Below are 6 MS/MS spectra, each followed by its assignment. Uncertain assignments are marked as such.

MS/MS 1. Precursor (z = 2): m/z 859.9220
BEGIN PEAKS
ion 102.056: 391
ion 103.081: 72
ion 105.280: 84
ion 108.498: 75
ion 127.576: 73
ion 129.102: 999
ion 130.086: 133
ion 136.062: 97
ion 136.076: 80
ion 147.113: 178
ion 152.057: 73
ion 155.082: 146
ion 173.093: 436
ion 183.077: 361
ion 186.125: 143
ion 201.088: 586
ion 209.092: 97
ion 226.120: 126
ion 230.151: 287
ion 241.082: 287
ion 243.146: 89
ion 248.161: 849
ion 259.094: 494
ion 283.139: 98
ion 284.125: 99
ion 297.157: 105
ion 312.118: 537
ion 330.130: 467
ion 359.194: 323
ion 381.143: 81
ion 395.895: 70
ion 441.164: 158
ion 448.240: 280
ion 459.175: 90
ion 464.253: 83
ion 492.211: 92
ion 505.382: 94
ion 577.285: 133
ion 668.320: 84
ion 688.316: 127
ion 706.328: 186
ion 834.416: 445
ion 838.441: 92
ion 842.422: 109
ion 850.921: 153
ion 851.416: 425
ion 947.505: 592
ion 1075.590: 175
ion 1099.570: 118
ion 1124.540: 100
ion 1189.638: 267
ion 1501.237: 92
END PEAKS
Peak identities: 147.113 [y1] | 248.161 [y2] | 448.240 [y4] | 577.285 [y5] | 706.328 [y6] | 834.416 [y7] | 947.505 [y8] | 1075.590 [y9] | 1189.638 [y10] | 201.088 [b2] | 330.130 [b3] | 459.175 [b4] | 129.102 [y1-H2O] | 130.086 [y1-NH3] | 230.151 [y2-H2O] | 359.194 [y3-H2O] | 688.316 [y6-H2O] | 183.077 [b2-H2O] | 312.118 [b3-H2O] | 441.164 [b4-H2O] | 102.056 [a1] | 173.093 [a2] | 850.921 [precursor-H2O++] | 851.416 [precursor-NH3++] | 241.082 [internal-EE-H2O] | 243.146 [internal-NK] | 259.094 [internal-EE]
Ranked matches:
1. EAEEANKLKEEAETK (99%)

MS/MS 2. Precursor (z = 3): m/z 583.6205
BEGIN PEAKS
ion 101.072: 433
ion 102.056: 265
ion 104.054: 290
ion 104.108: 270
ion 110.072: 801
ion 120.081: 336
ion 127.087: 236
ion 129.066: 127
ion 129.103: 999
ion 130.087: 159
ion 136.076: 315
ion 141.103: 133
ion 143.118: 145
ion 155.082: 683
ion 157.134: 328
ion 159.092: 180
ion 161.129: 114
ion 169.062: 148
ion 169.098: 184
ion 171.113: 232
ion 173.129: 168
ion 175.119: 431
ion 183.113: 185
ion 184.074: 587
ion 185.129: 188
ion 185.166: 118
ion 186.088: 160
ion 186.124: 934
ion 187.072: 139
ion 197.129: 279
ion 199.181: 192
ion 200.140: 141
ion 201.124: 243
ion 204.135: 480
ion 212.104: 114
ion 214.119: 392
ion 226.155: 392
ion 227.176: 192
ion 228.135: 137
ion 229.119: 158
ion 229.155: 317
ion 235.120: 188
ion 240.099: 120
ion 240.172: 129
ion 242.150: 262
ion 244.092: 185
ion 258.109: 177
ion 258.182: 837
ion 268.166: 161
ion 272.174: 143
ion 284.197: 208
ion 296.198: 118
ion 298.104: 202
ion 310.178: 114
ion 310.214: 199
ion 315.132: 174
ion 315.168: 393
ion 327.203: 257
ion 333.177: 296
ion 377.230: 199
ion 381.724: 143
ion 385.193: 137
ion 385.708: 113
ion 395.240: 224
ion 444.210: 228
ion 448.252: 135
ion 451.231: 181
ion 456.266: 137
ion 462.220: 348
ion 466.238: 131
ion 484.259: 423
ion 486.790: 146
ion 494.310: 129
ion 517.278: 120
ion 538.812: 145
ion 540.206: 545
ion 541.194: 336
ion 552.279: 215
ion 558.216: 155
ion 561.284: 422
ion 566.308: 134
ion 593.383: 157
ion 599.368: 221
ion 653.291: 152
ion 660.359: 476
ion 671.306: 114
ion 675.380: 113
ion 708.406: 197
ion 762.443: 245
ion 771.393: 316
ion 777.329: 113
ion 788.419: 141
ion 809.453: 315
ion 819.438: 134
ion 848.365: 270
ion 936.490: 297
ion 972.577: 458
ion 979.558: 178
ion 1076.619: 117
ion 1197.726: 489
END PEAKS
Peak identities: 204.135 [y2] | 333.177 [y3] | 462.220 [y4] | 561.284 [y5] | 660.359 [y6] | 788.419 [y7] | 777.329 [b7] | 848.365 [b8] | 129.103 [y1-H2O] | 130.087 [y1-NH3] | 186.124 [y2-H2O] | 315.168 [y3-H2O] | 444.210 [y4-H2O] | 771.393 [y7-NH3] | 385.708 [y7-H2O++] | 101.072 [Q immonium] | 102.056 [E immonium] | 104.054 [M immonium]
Ranked matches:
1. MKEMGEAALQVVEEGK (99%)

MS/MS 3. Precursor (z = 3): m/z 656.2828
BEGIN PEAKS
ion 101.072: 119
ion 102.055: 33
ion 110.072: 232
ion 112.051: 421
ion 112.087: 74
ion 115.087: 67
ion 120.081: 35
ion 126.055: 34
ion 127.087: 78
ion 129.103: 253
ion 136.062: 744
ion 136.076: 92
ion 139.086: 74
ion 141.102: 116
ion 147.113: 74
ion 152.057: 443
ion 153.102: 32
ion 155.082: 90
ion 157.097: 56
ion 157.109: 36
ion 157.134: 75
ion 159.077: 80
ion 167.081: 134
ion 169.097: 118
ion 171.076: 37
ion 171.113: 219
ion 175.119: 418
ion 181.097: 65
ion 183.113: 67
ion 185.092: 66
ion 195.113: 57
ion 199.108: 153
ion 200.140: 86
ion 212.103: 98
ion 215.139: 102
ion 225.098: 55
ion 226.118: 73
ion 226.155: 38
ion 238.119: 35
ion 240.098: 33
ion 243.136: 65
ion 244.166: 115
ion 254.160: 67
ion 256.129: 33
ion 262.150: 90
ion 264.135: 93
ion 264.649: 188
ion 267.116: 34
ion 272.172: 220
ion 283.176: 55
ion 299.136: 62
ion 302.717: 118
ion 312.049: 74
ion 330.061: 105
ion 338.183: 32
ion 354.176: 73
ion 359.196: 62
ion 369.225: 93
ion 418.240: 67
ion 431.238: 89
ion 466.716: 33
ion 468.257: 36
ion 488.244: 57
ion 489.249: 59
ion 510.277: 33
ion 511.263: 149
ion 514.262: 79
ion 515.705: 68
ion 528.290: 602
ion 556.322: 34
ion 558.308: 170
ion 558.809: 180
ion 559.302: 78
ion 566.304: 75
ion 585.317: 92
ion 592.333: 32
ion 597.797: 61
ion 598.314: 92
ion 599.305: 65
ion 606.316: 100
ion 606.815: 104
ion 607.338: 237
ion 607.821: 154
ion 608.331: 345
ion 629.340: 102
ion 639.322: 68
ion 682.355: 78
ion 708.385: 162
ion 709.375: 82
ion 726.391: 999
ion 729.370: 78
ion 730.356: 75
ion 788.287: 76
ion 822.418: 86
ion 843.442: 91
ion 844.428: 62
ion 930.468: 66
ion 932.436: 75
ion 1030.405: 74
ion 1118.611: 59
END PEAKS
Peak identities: 175.119 [y1] | 431.238 [y4] | 528.290 [y5] | 264.649 [y5++] | 629.340 [y6] | 726.391 [y7] | 243.136 [b2] | 157.109 [y1-H2O] | 511.263 [y5-NH3] | 708.385 [y7-H2O] | 468.257 [y9-H2O++] | 1030.405 [b9-H3PO4] | 515.705 [b9-H3PO4++] | 215.139 [a2] | 226.118 [internal-PGA] | 238.119 [internal-TPG-H2O] | 256.129 [internal-TPG] | 354.176 [internal-PGAQ] | 101.072 [Q immonium] | 102.055 [E immonium] | 110.072 [H immonium] | 112.087 [R-NH3 immonium]
Ranked matches:
1. IES[Phospho]THS[Phospho]AQNLPTPGAQR (55%)
2. IEST[Phospho]HS[Phospho]AQNLPTPGAQR (25%)
3. IES[Phospho]T[Phospho]HSAQNLPTPGAQR (15%)
The doubt is over which residue is modified.

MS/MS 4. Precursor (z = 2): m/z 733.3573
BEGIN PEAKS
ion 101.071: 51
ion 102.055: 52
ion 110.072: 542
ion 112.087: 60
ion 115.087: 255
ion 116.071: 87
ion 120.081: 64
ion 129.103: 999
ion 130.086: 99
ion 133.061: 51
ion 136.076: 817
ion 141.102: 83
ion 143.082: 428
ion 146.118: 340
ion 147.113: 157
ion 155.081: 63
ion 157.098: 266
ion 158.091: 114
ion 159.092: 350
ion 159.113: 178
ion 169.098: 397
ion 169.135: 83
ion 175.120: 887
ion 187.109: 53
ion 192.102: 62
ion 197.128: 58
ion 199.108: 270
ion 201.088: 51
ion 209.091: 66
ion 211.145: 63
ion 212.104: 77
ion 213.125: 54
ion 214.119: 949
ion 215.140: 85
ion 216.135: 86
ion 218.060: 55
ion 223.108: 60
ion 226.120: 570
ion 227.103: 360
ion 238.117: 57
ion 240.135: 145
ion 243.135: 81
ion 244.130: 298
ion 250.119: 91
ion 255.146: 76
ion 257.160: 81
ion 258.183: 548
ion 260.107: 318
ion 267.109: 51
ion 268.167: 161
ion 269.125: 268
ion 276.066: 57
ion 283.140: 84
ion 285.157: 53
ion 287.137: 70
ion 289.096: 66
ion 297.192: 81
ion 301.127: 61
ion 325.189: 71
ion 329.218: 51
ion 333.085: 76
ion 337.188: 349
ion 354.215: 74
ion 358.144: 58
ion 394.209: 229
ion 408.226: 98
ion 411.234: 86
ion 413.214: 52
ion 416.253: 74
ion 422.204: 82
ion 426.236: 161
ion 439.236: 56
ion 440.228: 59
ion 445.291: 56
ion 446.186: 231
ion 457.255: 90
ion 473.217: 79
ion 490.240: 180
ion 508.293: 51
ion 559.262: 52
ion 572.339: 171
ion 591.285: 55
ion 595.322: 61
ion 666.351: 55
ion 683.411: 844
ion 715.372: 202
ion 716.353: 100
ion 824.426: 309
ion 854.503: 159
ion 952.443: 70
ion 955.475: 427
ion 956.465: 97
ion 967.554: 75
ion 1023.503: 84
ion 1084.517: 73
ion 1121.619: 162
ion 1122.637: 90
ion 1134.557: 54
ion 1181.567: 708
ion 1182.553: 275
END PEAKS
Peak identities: 175.120 [y1] | 508.293 [y4] | 595.322 [y5] | 666.351 [y6] | 824.426 [y8] | 955.475 [y9] | 1084.517 [y10] | 1181.567 [y11] | 591.285 [y11++] | 143.082 [b2] | 214.119 [b3] | 285.157 [b4] | 158.091 [y1-NH3] | 115.087 [a2] | 257.160 [a4] | 240.135 [internal-AAP] | 358.144 [internal-PEM] | 102.055 [E immonium] | 112.087 [R-NH3 immonium] | 136.076 [Y immonium]
Ranked matches:
1. AAAAPEMSAASLYGR (99%)

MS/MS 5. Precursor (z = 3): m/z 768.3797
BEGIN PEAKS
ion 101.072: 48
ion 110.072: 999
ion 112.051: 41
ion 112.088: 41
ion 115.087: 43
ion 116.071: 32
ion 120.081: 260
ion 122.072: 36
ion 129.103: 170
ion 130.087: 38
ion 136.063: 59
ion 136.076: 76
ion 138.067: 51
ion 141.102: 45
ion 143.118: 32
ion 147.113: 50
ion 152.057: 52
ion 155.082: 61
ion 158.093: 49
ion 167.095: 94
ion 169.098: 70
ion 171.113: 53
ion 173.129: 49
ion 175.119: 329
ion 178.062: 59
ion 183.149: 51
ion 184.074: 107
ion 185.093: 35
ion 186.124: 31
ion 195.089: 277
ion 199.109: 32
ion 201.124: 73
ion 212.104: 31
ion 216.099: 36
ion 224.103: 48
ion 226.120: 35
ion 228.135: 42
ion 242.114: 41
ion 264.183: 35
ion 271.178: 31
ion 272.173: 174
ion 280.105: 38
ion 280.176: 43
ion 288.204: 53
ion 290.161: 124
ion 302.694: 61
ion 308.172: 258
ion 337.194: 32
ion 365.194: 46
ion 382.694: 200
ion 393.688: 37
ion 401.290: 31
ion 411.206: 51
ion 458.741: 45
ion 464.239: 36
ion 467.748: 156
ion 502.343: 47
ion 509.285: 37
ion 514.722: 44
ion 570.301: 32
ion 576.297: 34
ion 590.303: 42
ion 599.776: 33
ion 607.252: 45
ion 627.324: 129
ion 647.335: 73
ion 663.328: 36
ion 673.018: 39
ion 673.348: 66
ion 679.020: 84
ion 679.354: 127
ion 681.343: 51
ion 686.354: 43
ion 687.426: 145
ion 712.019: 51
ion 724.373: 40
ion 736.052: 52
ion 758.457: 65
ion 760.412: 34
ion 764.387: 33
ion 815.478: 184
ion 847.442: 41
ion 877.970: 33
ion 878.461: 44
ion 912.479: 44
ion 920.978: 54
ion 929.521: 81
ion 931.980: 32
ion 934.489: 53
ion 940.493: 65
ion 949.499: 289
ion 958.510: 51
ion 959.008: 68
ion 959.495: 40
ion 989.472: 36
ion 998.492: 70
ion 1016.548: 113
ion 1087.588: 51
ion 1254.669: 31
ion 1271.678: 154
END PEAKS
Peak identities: 175.119 [y1] | 288.204 [y2] | 401.290 [y3] | 502.343 [y4] | 687.426 [y6] | 758.457 [y7] | 815.478 [y8] | 929.521 [y9] | 1016.548 [y10] | 1087.588 [y11] | 1271.678 [y13] | 998.492 [y20++] | 171.113 [b2] | 308.172 [b3] | 365.194 [b4] | 158.093 [y1-NH3] | 271.178 [y2-NH3] | 912.479 [y9-NH3] | 1254.669 [y13-NH3] | 920.978 [y19-H3PO4++] | 949.499 [y20-H3PO4++] | 989.472 [y20-H2O++] | 290.161 [b3-H2O] | 847.442 [b9-H2O] | 934.489 [b10-H3PO4] | 467.748 [b10-H3PO4++] | 599.776 [b12-H2O++] | 959.495 [b21-H3PO4++] | 143.118 [a2] | 280.176 [a3] | 167.095 [internal-GH-CO] | 173.129 [internal-SL-CO] | 185.093 [internal-PS] | 195.089 [internal-GH] | 201.124 [internal-SL] | 101.072 [Q immonium] | 110.072 [H immonium] | 112.088 [R-NH3 immonium]
Ranked matches:
1. LGHGSSLRGS[Phospho]PSASNGAGQTLLR (85%)
2. LGHGSS[Phospho]LRGSPSASNGAGQTLLR (5%)
3. LGHGS[Phospho]SLRGSPSASNGAGQTLLR (5%)
The doubt is over which residue is modified.

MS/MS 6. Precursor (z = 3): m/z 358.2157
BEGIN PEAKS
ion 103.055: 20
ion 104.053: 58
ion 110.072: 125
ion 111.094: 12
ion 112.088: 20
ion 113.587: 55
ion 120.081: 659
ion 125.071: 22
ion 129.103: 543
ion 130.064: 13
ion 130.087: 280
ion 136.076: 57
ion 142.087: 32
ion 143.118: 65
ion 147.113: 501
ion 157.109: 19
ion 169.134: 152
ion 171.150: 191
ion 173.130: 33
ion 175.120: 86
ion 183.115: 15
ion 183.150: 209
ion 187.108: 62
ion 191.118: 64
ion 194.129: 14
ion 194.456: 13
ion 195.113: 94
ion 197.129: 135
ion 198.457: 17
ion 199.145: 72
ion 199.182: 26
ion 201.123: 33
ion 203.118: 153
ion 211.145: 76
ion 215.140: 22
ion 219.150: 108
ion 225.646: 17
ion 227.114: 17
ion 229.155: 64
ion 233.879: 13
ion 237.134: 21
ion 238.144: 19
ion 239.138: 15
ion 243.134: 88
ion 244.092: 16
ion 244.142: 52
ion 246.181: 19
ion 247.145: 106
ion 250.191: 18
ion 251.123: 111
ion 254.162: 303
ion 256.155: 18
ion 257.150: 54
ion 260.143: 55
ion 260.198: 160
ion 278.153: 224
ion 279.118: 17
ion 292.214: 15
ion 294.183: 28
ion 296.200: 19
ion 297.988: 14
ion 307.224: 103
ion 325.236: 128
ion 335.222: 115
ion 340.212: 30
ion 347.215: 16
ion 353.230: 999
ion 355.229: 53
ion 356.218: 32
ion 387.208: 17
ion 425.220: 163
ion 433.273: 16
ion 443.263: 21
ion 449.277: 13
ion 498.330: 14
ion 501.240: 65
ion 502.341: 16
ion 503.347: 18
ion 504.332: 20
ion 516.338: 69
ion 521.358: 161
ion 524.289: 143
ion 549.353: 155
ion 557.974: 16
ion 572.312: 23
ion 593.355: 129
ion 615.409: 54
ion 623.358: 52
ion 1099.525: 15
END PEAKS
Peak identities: 147.113 [y1] | 278.153 [y2] | 425.220 [y3] | 524.289 [y4] | 623.358 [y5] | 254.162 [b2] | 353.230 [b3] | 225.646 [b4++] | 549.353 [b5] | 129.103 [y1-H2O] | 130.087 [y1-NH3] | 260.143 [y2-H2O] | 237.134 [b2-NH3] | 335.222 [b3-H2O] | 325.236 [a3] | 521.358 [a5] | 169.134 [internal-PV-CO] | 171.150 [internal-VV-CO] | 197.129 [internal-PV] | 199.145 [internal-VV] | 219.150 [internal-VF-CO] | 247.145 [internal-VF] | 251.123 [internal-FM-CO] | 279.118 [internal-FM] | 294.183 [internal-PVP] | 296.200 [internal-VPV] | 443.263 [internal-PVVF] | 104.053 [M immonium] | 112.088 [R-NH3 immonium] | 120.081 [F immonium]
Ranked matches:
1. RPVPVVFMK (99%)

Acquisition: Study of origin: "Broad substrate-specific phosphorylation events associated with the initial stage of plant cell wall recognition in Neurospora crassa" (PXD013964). Taxon: Neurospora crassa. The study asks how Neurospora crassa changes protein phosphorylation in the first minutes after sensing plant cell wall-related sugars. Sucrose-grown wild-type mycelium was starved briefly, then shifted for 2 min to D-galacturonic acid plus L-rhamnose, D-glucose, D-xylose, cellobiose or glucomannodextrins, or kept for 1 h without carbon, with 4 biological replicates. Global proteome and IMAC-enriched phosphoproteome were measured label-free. The digestion used trypsin. MS/MS acquired on Q Exactive.